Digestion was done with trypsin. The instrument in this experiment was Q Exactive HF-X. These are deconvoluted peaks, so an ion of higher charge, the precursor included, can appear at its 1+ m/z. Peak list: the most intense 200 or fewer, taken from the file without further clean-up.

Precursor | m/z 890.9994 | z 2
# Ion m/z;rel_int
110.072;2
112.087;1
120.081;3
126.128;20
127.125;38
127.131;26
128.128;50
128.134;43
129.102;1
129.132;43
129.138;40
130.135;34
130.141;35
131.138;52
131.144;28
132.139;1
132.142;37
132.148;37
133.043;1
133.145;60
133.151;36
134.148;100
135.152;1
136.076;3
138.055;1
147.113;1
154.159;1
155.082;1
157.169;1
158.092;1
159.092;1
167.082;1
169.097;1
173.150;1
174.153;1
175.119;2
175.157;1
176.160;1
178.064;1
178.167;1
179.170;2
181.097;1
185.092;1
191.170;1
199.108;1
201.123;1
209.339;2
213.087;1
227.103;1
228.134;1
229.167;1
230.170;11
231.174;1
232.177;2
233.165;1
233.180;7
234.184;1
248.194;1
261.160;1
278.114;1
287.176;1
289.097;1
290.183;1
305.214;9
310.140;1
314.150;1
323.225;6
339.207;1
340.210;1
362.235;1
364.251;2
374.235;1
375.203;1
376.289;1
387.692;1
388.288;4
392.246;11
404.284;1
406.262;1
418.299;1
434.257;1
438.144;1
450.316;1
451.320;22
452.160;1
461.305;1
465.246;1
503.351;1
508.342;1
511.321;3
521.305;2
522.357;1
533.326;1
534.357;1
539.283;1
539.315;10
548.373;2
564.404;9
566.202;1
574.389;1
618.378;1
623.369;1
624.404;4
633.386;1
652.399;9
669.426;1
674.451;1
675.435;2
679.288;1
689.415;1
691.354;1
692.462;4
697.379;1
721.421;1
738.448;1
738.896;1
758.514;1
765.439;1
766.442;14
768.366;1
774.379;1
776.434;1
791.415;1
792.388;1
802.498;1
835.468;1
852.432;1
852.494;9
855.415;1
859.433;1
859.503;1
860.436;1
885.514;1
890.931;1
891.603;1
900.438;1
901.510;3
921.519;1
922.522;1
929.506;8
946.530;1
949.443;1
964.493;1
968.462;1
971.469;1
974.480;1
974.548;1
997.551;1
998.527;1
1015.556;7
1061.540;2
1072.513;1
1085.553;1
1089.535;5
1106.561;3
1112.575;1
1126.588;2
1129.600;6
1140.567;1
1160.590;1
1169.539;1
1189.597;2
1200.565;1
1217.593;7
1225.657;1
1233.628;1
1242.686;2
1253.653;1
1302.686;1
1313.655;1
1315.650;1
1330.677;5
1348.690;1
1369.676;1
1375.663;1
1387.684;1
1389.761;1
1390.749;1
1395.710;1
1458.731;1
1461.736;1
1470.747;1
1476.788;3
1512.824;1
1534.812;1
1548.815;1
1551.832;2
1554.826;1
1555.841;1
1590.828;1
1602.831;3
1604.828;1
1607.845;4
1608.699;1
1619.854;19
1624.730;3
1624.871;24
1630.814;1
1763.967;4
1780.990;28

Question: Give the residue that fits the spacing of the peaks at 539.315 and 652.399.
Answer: The match is leucine or isoleucine (L/I): gap 113.084, residue mass 113.084.

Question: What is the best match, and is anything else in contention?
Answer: (tmtpro)-SFLNYC(cam)QLK(tmtpro)
P(correct): 99%
Also possible: -

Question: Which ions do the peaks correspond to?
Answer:
| m/z | ion |
|---|---|
| 120.081 | immonium F |
| 126.128 | reporter |
| 127.125 | reporter |
| 127.131 | reporter |
| 128.128 | reporter |
| 128.134 | reporter |
| 129.132 | reporter |
| 129.138 | reporter |
| 130.135 | reporter |
| 130.141 | reporter |
| 131.138 | reporter |
| 131.144 | reporter |
| 132.139 | reporter |
| 132.142 | reporter |
| 132.148 | reporter |
| 133.043 | immonium C(cam) |
| 133.145 | reporter |
| 133.151 | reporter |
| 134.148 | reporter |
| 135.152 | reporter |
| 136.076 | immonium Y |
| 228.134 | internal LN |
| 233.165 | internal FL-CO |
| 261.160 | internal FL |
| 278.114 | internal NY |
| 289.097 | internal C(cam)Q |
| 305.214 | cleaved tag |
| 364.251 | a1 |
| 375.203 | internal FLN |
| 392.246 | b1 |
| 438.144 | internal NYC(cam) |
| 451.320 | y1 |
| 452.160 | internal YC(cam)Q |
| 511.321 | a2 |
| 521.305 | b2-H2O |
| 539.315 | b2 |
| 564.404 | y2 |
| 566.202 | internal NYC(cam)Q |
| 624.404 | a3 |
| 652.399 | b3 |
| 674.451 | y3-H2O |
| 675.435 | y3-NH3 |
| 692.462 | y3 |
| 738.448 | a4 |
| 766.442 | b4 |
| 835.468 | y4-NH3 |
| 852.494 | y4 |
| 901.510 | a5 |
| 929.506 | b5 |
| 998.527 | y5-NH3 |
| 1015.556 | y5 |
| 1061.540 | a6 |
| 1072.513 | b6-NH3 |
| 1089.535 | b6 |
| 1112.575 | y6-NH3 |
| 1129.600 | y6 |
| 1189.597 | a7 |
| 1200.565 | b7-NH3 |
| 1217.593 | b7 |
| 1225.657 | y7-NH3 |
| 1242.686 | y7 |
| 1302.686 | a8 |
| 1313.655 | b8-NH3 |
| 1330.677 | b8 |
| 1389.761 | y8 |
| 1780.990 | precursor |